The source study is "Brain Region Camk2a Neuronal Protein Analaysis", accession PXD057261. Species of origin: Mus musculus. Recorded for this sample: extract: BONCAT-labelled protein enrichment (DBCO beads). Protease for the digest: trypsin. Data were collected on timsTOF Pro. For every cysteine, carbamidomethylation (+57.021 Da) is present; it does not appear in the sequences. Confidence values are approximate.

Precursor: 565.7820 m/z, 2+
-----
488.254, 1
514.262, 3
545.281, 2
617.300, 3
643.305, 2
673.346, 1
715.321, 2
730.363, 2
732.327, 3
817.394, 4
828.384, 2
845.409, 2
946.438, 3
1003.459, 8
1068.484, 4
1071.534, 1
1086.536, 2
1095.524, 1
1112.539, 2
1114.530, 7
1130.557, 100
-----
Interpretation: [Formyl]-TRIDEANQR (outside chance, 30%); alternatively T[Formyl]RIDEANQR (outside chance, 5%)
Localization is not certain.
Precursor neutral mass: 1129.549 Da
Marked peaks for the leading candidate: 488.254 y4+, 617.300 y5+, 732.327 y6+, 845.409 y7+, 514.262 b4+, 643.305 b5+, 828.384 b7+, 1130.557 parent+